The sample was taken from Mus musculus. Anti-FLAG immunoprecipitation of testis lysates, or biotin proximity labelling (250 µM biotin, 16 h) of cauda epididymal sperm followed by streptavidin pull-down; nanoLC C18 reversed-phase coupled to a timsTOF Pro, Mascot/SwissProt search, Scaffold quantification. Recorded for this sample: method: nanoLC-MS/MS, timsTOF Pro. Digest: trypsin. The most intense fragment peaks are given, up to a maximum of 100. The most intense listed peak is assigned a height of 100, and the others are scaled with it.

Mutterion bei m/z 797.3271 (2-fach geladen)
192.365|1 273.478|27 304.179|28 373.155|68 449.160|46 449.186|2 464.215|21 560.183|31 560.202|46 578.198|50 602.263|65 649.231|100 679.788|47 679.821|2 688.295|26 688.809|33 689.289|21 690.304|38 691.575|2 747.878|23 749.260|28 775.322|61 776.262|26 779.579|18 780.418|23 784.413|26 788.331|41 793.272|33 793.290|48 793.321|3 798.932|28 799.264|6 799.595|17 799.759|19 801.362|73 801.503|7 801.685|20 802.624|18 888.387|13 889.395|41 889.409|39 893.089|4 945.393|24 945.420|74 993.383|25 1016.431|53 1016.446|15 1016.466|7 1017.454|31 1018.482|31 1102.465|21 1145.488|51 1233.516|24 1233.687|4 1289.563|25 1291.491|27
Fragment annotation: y5 = 688.295, y6 +L = 801.362, y7 +S = 888.387, y8 +G = 945.420, y9 +A = 1016.466, y10 +E = 1145.488, y12 +GS = 1289.563, y13++ +S = 688.809, b5 = 578.198, b6 +A = 649.231, b8 +GS = 793.272, b10 +LS = 993.383, y8-H2O++ = 464.215, y13-H2O++ = 679.788, b5-H2O = 560.183, prec-H2O++ = 788.331
Interpretation: (cam)-C(cam)SGSEAGSLSHC(cam)ER - 0.80; or something else - 0.20